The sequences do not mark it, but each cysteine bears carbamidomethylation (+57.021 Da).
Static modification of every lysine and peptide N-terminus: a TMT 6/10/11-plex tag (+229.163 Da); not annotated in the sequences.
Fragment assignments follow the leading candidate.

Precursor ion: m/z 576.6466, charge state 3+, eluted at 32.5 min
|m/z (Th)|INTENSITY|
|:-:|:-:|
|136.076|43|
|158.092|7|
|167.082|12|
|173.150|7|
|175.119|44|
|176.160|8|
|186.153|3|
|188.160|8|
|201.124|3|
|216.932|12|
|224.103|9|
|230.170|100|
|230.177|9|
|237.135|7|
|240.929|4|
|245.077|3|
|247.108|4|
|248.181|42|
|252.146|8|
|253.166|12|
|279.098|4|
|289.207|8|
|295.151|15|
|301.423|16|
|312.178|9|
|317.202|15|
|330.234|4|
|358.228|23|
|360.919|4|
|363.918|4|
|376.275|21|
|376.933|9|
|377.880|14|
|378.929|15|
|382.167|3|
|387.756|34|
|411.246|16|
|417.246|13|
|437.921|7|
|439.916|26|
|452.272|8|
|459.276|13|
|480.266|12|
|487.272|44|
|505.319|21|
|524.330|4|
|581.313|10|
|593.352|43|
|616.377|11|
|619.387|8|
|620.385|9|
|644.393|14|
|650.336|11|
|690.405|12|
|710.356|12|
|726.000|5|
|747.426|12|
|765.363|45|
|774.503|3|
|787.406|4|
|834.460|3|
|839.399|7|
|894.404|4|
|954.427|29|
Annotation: 376.275 [y1 +K], 505.319 [y2 +E], 253.166 [y2++], 774.503 [y4 +LR], 387.756 [y4++], 317.202 [b1 +S], 480.266 [b2 +Y], 581.313 [b3 +T], 710.356 [b4 +E], 839.399 [b5 +E], 954.427 [b6 +D], 644.393 [y3-NH3], 289.207 [a1], 452.272 [a2], 136.076 [immonium Y], 230.170 [whole tag]
Possible sequences:
- SYTEEDLREK (confident)
Mods: only the fixed ones | Mass error: +2.1 ppm | Matched intensity: 37% | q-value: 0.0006 | Protein match: RNA-binding protein 45 (Rbm45, Q8BHN5) | Location: 130-139 | Protein's organism: Mus musculus | Observed mass: 1726.918 Da

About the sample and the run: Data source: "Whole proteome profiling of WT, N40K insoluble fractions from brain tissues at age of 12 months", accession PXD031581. The sample material stems from Mus musculus. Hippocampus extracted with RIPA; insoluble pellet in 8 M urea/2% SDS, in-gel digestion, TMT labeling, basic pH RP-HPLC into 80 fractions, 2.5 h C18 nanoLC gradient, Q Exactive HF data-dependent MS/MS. Digestion was done with trypsin. Peptides were fragmented with HCD and the spectra were recorded on Q Exactive HF.